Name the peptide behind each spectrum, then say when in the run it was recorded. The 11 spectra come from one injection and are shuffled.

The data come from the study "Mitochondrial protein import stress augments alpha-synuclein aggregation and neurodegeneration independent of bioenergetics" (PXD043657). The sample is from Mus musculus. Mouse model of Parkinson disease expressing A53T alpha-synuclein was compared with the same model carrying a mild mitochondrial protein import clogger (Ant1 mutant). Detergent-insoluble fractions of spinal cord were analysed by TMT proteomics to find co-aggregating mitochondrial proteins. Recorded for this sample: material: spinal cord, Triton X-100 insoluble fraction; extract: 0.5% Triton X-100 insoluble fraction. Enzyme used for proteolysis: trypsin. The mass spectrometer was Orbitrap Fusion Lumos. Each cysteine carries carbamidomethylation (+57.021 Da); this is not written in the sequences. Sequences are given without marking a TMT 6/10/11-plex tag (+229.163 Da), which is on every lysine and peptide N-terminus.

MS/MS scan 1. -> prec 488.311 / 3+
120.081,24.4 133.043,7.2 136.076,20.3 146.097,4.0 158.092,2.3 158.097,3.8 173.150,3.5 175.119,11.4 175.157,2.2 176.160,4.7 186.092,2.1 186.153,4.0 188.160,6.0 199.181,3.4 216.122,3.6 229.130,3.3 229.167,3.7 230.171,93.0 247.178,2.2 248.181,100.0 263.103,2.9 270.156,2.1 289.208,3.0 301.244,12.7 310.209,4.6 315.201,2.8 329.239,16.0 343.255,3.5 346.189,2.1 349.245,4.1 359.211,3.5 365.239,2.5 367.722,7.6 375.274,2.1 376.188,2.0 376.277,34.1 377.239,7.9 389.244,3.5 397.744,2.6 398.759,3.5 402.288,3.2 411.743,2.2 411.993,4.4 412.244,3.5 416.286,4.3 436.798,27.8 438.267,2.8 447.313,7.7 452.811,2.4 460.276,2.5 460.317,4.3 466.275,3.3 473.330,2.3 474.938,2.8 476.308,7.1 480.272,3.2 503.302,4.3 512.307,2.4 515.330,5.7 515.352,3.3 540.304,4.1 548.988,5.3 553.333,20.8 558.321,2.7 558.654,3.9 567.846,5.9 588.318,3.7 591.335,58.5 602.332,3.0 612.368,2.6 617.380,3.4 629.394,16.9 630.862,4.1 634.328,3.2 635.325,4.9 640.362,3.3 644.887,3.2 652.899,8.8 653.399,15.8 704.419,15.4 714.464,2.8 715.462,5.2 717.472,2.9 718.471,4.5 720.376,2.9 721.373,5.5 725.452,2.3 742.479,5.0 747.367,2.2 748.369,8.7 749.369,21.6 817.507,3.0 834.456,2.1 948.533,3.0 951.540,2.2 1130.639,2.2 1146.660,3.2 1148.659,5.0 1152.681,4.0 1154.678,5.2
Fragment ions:
| m/z | ion |
|---|---|
| 120.081 | imm(F) |
| 230.171 | whole tag |
| 301.244 | a1 |
| 315.201 | y3-NH3^2 |
| 329.239 | b1 |
| 376.188 | int. FDL |
| 376.277 | y1 |
| 436.798 | y5^2 |
| 476.308 | b2 |
| 515.352 | y2-NH3 |
| 567.846 | y7^2 |
| 591.335 | b3 |
| 629.394 | y3-NH3 |
| 704.419 | b4 |
| 742.479 | y4-NH3 |
| 817.507 | b5 |
Interpretation: VFDLLNRK (firm)
tR = 87.0 min

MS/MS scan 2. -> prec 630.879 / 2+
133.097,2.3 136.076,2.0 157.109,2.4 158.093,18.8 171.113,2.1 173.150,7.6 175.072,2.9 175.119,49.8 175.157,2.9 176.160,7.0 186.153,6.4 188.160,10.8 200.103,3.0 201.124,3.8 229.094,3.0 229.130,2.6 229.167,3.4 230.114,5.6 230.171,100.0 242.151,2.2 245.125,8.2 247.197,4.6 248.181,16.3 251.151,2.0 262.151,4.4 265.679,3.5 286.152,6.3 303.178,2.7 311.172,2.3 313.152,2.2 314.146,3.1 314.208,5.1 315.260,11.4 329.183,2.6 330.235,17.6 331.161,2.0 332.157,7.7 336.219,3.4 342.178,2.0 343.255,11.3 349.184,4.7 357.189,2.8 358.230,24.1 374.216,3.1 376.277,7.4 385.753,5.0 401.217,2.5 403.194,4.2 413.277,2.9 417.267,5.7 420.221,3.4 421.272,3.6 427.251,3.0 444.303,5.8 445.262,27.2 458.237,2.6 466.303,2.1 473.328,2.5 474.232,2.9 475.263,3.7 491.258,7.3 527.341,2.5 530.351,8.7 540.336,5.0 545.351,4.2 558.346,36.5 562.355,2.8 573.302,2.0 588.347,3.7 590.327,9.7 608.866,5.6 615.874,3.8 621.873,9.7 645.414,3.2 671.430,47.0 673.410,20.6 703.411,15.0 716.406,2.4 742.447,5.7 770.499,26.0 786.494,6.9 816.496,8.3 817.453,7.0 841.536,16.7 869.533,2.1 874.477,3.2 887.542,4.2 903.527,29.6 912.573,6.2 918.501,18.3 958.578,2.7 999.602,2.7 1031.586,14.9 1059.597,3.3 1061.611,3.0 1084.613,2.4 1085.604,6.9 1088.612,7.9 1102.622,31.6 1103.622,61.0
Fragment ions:
| m/z | ion |
|---|---|
| 157.109 | y1-H2O |
| 158.093 | y1-NH3 |
| 171.113 | int. VA |
| 175.072 | int. SS |
| 175.119 | y1 |
| 201.124 | int. SI |
| 230.114 | int. AAS |
| 230.171 | whole tag |
| 242.151 | int. VAA |
| 245.125 | y2-NH3 |
| 262.151 | y2 |
| 314.208 | int. SII |
| 329.183 | int. VAAS |
| 330.235 | a1 |
| 332.157 | y3-NH3 |
| 349.184 | y3 |
| 358.230 | b1 |
| 403.194 | y4-NH3 |
| 413.277 | int. SIIV |
| 417.267 | a2 |
| 420.221 | y4 |
| 427.251 | b2-H2O |
| 445.262 | b2 |
| 474.232 | y5-NH3 |
| 491.258 | y5 |
| 530.351 | a3 |
| 540.336 | b3-H2O |
| 558.346 | b3 |
| 573.302 | y6-NH3 |
| 590.327 | y6 |
| 621.873 | p-H2O^2 |
| 671.430 | b4 |
| 703.411 | y7 |
| 770.499 | b5 |
| 816.496 | y8 |
| 841.536 | b6 |
| 903.527 | y9 |
| 912.573 | b7 |
| 999.602 | b8 |
Interpretation: QSIIVAASSR (firm)
tR = 59.8 min

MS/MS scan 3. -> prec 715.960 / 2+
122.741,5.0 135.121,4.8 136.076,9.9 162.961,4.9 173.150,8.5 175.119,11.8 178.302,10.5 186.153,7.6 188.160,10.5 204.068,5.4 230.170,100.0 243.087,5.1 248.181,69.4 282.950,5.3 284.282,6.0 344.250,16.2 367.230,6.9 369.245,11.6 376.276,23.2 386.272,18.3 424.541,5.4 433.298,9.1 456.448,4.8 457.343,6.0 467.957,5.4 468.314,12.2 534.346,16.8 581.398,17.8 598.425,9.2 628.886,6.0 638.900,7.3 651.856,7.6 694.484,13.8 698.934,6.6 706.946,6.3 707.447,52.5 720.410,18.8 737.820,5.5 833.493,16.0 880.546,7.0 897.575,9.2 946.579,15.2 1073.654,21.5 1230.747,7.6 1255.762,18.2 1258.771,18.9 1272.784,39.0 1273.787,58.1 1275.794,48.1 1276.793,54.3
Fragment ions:
| m/z | ion |
|---|---|
| 230.170 | whole tag |
| 376.276 | y1 |
| 386.272 | b1 |
| 433.298 | y2 |
| 457.343 | a2 |
| 468.314 | b2-NH3 |
| 534.346 | y3 |
| 581.398 | b3-NH3 |
| 598.425 | b3 |
| 694.484 | b4-NH3 |
| 707.447 | p-NH3^2 |
| 720.410 | y5 |
| 833.493 | y6 |
| 880.546 | b6-NH3 |
| 897.575 | b6 |
| 946.579 | y7 |
Interpretation: RVLLGETGK (firm)
tR = 54.2 min

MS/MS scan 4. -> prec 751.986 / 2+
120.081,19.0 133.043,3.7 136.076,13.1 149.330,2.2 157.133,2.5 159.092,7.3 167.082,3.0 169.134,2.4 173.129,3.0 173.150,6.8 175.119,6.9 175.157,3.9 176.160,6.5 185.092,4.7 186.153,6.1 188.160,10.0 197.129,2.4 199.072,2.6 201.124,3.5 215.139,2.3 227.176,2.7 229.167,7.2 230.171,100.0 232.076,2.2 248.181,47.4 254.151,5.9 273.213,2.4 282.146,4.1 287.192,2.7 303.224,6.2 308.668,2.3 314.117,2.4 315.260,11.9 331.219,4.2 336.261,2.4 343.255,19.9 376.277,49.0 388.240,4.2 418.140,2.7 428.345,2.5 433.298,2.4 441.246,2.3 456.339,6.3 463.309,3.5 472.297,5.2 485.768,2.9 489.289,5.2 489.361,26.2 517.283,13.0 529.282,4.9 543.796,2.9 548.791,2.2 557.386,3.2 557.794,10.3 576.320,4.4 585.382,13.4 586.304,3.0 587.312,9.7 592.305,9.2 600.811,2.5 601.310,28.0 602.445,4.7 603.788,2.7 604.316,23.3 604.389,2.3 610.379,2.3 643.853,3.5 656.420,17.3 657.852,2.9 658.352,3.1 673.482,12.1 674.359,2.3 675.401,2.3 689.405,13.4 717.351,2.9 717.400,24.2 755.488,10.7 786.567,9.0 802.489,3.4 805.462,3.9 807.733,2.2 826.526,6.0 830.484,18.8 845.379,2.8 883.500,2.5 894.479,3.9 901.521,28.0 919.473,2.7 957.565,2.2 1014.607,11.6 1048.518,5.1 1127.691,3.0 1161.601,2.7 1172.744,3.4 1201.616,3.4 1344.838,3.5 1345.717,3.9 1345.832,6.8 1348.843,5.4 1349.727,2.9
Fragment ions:
| m/z | ion |
|---|---|
| 230.171 | whole tag |
| 303.224 | a1 |
| 331.219 | b1 |
| 376.277 | y1 |
| 388.240 | b2 |
| 489.289 | a3 |
| 489.361 | y2 |
| 517.283 | b3 |
| 576.320 | a4 |
| 586.304 | b4-H2O |
| 602.445 | y3 |
| 604.316 | b4 |
| 673.482 | y4 |
| 689.405 | a5 |
| 717.400 | b5 |
| 786.567 | y5 |
| 802.489 | a6 |
| 830.484 | b6 |
| 901.521 | b7 |
| 1014.607 | b8 |
| 1127.691 | b9 |
| 1172.744 | y9 |
Interpretation: TGESILALLK (firm)
tR = 115.6 min

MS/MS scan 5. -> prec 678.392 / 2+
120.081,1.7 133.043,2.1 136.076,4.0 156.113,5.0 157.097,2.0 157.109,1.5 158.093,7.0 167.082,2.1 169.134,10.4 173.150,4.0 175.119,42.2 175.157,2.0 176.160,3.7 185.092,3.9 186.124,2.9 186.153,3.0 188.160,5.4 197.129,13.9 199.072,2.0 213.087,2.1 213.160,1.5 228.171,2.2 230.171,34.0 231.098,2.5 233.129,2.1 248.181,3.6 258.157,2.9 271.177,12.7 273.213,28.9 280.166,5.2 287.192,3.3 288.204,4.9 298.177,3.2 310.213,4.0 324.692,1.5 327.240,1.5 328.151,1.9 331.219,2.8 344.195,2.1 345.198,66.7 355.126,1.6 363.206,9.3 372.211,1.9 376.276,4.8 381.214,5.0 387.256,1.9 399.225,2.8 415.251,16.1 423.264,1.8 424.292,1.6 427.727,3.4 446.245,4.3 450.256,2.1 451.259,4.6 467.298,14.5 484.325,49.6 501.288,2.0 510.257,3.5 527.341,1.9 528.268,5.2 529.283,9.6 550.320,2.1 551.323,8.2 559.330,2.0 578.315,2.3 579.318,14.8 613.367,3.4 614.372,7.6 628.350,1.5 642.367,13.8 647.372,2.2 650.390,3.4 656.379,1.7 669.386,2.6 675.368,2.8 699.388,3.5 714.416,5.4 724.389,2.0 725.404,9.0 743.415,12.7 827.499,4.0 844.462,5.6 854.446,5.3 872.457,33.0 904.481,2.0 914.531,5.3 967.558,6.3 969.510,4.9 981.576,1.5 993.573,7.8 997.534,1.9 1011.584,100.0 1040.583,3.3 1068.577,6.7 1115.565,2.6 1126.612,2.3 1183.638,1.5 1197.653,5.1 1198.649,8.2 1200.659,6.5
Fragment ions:
| m/z | ion |
|---|---|
| 157.097 | int. PS-CO |
| 157.109 | y1-H2O |
| 158.093 | y1-NH3 |
| 167.082 | int. PS-H2O |
| 169.134 | int. PV-CO |
| 175.119 | y1 |
| 185.092 | int. PS |
| 197.129 | int. PV |
| 213.087 | int. TE-H2O |
| 213.160 | int. VI |
| 230.171 | whole tag |
| 231.098 | int. TE |
| 271.177 | y2-NH3 |
| 280.166 | int. PSL-H2O |
| 288.204 | y2 |
| 298.177 | int. PSL |
| 310.213 | int. PVI |
| 328.151 | int. TEP |
| 345.198 | b1 |
| 399.225 | int. PSLT |
| 467.298 | y4-NH3 |
| 484.325 | y4 |
| 501.288 | a3 |
| 528.268 | int. PSLTE |
| 529.283 | b3 |
| 613.367 | y5 |
| 614.372 | a4 |
| 642.367 | b4 |
| 669.386 | p-H2O^2 |
| 714.416 | y6 |
| 725.404 | b5-H2O |
| 743.415 | b5 |
| 827.499 | y7 |
| 844.462 | a6 |
| 854.446 | b6-H2O |
| 872.457 | b6 |
| 914.531 | y8 |
| 969.510 | b7 |
| 993.573 | y9-H2O |
| 1011.584 | y9 |
| 1040.583 | a8 |
| 1068.577 | b8 |
Interpretation: DPSLTEPVIR (firm)
tR = 76.7 min

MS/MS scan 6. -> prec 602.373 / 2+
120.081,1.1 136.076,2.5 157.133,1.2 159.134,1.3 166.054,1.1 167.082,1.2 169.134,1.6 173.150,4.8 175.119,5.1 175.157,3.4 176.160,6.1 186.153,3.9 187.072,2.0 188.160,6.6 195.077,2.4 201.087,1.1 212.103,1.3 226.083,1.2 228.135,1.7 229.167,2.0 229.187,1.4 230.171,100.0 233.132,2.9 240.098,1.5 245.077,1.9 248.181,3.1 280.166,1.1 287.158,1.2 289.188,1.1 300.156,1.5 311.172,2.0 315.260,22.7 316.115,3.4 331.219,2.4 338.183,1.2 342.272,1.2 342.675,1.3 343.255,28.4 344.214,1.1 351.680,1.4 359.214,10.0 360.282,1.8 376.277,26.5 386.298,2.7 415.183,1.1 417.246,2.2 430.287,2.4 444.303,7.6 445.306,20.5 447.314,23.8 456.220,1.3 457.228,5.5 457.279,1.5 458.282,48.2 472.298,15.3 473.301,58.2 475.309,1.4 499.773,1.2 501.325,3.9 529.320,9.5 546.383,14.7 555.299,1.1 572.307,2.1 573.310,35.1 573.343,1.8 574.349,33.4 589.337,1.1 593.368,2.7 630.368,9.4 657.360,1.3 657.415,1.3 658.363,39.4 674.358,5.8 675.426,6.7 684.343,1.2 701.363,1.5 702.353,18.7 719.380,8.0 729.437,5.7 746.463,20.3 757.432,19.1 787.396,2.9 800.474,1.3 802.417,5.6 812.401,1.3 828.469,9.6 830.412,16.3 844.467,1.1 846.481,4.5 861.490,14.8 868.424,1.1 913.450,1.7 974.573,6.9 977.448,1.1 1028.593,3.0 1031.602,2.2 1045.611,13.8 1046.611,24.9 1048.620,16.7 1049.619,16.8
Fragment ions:
| m/z | ion |
|---|---|
| 230.171 | whole tag |
| 300.156 | int. AEV |
| 315.260 | a1 |
| 316.115 | int. DAE |
| 343.255 | b1 |
| 376.277 | y1 |
| 415.183 | int. DAEV |
| 430.287 | a2 |
| 447.314 | y2 |
| 458.282 | b2 |
| 501.325 | a3 |
| 529.320 | b3 |
| 546.383 | y3 |
| 593.368 | p-H2O^2 |
| 630.368 | a4 |
| 657.415 | y4-H2O |
| 658.363 | b4 |
| 675.426 | y4 |
| 729.437 | y5-NH3 |
| 746.463 | y5 |
| 757.432 | b5 |
| 800.474 | a6 |
| 828.469 | b6 |
| 844.467 | y6-NH3 |
| 861.490 | y6 |
Interpretation: LDAEVAK (firm)
tR = 69.9 min

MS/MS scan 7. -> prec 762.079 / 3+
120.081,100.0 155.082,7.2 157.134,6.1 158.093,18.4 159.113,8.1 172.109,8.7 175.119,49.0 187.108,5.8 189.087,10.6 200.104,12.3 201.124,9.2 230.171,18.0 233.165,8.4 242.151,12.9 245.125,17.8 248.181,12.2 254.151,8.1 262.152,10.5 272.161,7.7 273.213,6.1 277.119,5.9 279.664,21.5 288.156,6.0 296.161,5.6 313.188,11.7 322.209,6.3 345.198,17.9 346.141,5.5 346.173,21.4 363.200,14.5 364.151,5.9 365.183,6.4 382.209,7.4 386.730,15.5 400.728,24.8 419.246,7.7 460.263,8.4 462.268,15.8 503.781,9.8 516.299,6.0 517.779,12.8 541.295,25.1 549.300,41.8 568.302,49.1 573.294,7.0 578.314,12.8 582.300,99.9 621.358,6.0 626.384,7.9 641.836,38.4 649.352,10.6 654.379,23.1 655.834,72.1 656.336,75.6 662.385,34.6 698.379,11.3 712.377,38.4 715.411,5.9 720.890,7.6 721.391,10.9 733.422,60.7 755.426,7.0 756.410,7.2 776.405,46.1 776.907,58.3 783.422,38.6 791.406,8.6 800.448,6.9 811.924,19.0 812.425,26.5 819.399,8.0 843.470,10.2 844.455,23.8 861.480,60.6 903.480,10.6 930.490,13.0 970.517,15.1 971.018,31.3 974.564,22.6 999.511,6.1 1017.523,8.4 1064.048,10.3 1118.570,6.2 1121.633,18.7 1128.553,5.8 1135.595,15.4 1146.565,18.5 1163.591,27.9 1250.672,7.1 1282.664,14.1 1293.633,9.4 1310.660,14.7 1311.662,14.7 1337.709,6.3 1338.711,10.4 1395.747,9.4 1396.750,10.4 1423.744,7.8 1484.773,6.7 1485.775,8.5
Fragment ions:
| m/z | ion |
|---|---|
| 120.081 | imm(F) |
| 158.093 | y1-NH3 |
| 159.113 | int. SV-CO |
| 172.109 | int. QA-CO |
| 175.119 | y1 |
| 187.108 | int. SV |
| 189.087 | int. TS |
| 200.104 | int. QA |
| 201.124 | int. LS |
| 230.171 | whole tag |
| 242.151 | int. IQ |
| 245.125 | y2-NH3 |
| 254.151 | int. ALS-H2O |
| 262.152 | y2 |
| 272.161 | int. ALS |
| 277.119 | int. EF |
| 279.664 | b3^2 |
| 288.156 | int. SVT |
| 313.188 | int. IQA |
| 345.198 | b1 |
| 346.141 | int. EFS-H2O |
| 346.173 | y3-NH3 |
| 363.200 | y3 |
| 364.151 | int. EFS |
| 400.728 | b5^2 |
| 462.268 | y4 |
| 517.779 | b7^2 |
| 541.295 | b3-NH3 |
| 549.300 | y5 |
| 573.294 | b8-H2O^2 |
| 582.300 | b8^2 |
| 654.379 | b4-NH3 |
| 655.834 | b9^2 |
| 656.336 | b9^2 13C |
| 662.385 | y6 |
| 712.377 | b10^2 |
| 715.411 | y7-H2O |
| 733.422 | y7 |
| 776.405 | b11^2 |
| 776.907 | b11^2 13C |
| 783.422 | b5-NH3 |
| 800.448 | b5 |
| 811.924 | b12^2 |
| 812.425 | b12^2 13C |
| 843.470 | y8-H2O |
| 844.455 | y8-NH3 |
| 861.480 | y8 |
| 930.490 | b6-NH3 |
| 970.517 | y17^2 |
| 971.018 | y17^2 13C |
| 974.564 | y9 |
| 1017.523 | b7-NH3 |
| 1121.633 | y10 |
| 1135.595 | a8 |
| 1146.565 | b8-NH3 |
| 1163.591 | b8 |
| 1250.672 | y11 |
| 1282.664 | a9 |
| 1293.633 | b9-NH3 |
| 1310.660 | b9 |
| 1311.662 | b9 13C |
| 1337.709 | y12 |
| 1395.747 | a10 |
| 1396.750 | a10 13C |
| 1423.744 | b10 |
| 1484.773 | y13 |
| 1485.775 | y13 13C |
Interpretation: DGRIEFSEFIQALSVTSR (firm)
tR = 118.5 min

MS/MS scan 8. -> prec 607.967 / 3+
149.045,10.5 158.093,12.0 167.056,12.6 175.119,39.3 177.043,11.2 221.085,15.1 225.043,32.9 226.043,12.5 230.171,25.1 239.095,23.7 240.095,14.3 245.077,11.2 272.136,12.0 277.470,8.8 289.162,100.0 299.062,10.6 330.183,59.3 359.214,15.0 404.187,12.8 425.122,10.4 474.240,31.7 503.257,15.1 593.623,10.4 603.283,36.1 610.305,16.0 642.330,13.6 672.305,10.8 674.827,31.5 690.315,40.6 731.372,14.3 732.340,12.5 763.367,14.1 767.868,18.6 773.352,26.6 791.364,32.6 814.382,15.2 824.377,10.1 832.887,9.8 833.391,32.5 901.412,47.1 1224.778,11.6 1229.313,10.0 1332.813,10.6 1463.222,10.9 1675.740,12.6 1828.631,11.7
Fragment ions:
| m/z | ion |
|---|---|
| 158.093 | y1-NH3 |
| 175.119 | y1 |
| 230.171 | whole tag |
| 245.077 | int. DE |
| 272.136 | y3-NH3 |
| 289.162 | y3 |
| 330.183 | y6^2 |
| 359.214 | b1 |
| 404.187 | y4 |
| 474.240 | b2 |
| 503.257 | y5 |
| 603.283 | b3 |
| 610.305 | y12^2 |
| 642.330 | y6-NH3 |
| 672.305 | b4-H2O |
| 674.827 | y13^2 |
| 690.315 | b4 |
| 732.340 | y14^2 |
| 763.367 | a5 |
| 773.352 | b5-H2O |
| 791.364 | b5 |
| 814.382 | y8-NH3 |
| 901.412 | y9-NH3 |
Interpretation: EDESTISGDRVDGGR (firm)
tR = 32.5 min

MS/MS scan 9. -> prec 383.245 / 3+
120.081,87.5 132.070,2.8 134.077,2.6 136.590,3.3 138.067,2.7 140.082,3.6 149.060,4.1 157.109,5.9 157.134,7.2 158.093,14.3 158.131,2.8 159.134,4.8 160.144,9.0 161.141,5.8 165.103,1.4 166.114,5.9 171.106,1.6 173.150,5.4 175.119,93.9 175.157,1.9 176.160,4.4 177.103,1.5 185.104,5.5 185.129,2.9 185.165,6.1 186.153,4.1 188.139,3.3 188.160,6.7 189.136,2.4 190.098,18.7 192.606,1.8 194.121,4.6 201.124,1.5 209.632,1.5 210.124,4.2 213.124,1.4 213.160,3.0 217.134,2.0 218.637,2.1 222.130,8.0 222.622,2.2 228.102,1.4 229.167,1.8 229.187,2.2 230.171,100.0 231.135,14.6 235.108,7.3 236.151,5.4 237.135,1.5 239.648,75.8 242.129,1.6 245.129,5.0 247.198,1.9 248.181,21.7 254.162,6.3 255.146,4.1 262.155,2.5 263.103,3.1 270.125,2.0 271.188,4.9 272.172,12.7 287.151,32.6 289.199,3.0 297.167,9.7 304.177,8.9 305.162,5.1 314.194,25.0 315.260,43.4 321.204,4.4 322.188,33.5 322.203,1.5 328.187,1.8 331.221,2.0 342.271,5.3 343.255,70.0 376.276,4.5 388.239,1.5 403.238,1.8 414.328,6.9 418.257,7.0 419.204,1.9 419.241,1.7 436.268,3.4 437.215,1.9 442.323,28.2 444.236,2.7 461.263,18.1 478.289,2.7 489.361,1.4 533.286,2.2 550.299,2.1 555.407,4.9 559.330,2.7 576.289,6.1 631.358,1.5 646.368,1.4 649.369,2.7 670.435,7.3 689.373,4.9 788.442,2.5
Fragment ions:
| m/z | ion |
|---|---|
| 120.081 | imm(F) |
| 157.109 | y1-H2O |
| 158.093 | y1-NH3 |
| 166.114 | y2^2 |
| 175.119 | y1 |
| 185.165 | int. VL-CO |
| 213.160 | int. VL |
| 230.171 | whole tag |
| 231.135 | y3-NH3^2 |
| 235.108 | int. DF-CO |
| 239.648 | y3^2 |
| 263.103 | int. DF |
| 304.177 | int. FR |
| 314.194 | y2-NH3 |
| 315.260 | a1 |
| 328.187 | int. VLD |
| 331.221 | y2 |
| 343.255 | b1 |
| 403.238 | y6^2 |
| 414.328 | a2 |
| 419.204 | int. DFR |
| 442.323 | b2 |
| 461.263 | y3-NH3 |
| 478.289 | y3 |
| 555.407 | b3 |
| 576.289 | y4-NH3 |
| 670.435 | b4 |
| 689.373 | y5-NH3 |
| 788.442 | y6-NH3 |
Interpretation: IVLDFRR (firm)
tR = 72.5 min

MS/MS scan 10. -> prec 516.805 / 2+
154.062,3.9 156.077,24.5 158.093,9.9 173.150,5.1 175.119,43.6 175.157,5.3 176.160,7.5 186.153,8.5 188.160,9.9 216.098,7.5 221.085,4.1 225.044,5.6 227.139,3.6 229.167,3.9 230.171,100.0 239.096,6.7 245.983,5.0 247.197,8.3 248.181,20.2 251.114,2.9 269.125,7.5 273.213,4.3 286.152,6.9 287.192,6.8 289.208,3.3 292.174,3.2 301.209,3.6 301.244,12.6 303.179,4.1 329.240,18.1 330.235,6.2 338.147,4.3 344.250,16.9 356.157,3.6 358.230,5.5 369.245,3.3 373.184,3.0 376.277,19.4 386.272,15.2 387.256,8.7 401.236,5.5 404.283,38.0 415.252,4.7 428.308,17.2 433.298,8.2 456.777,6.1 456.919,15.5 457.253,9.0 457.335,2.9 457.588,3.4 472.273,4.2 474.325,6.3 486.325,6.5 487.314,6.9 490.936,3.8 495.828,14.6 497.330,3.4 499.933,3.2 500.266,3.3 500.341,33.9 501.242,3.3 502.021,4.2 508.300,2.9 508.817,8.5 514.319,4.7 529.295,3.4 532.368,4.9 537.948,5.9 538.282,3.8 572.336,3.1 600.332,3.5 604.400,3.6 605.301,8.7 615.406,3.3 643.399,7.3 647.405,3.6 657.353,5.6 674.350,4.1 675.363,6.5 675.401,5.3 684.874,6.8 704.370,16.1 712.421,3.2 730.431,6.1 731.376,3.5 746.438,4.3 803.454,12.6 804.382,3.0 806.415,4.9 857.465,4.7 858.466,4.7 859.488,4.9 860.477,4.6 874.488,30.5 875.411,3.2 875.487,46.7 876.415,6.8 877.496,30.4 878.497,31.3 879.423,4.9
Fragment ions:
| m/z | ion |
|---|---|
| 158.093 | y1-NH3 |
| 175.119 | y1 |
| 230.171 | whole tag |
| 286.152 | y2-NH3 |
| 301.244 | a1 |
| 303.179 | y2 |
| 329.240 | b1 |
| 373.184 | y3-NH3 |
| 428.308 | b2 |
| 497.330 | b3-H2O |
| 501.242 | y4-NH3 |
| 605.301 | y5 |
| 615.406 | a4 |
| 643.399 | b4 |
| 704.370 | y6 |
| 712.421 | b5-H2O |
| 730.431 | b5 |
Interpretation: VVSQSQR (good)
Probably co-isolated: GAGGQGK [z=2] - b2 358.230, y1 376.277, b3 415.252, y2 433.298, b4 472.273, b5 600.332, b6 657.353, y5 675.401, y6 746.438
tR = 16.6 min

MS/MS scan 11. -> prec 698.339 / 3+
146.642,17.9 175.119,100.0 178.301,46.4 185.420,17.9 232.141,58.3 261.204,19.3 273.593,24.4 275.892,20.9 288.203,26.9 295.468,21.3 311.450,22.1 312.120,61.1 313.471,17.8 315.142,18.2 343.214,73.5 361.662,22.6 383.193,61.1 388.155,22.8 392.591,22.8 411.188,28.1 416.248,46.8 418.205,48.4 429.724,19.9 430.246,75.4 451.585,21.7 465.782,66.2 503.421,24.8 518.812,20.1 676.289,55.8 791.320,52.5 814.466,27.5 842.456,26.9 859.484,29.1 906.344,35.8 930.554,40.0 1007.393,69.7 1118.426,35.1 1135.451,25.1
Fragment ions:
| m/z | ion |
|---|---|
| 175.119 | y1 |
| 232.141 | y2 |
| 343.214 | b4^2 |
| 418.205 | y4 |
| 430.246 | b6^2 |
| 676.289 | y6 |
| 791.320 | y7 |
| 842.456 | b6-NH3 |
| 859.484 | b6 |
| 906.344 | y8 |
| 1007.393 | y9 |
| 1118.426 | y10-NH3 |
| 1135.451 | y10 |
Interpretation: RIADSSVQTDDEEGEGR (firm)
tR = 33.7 min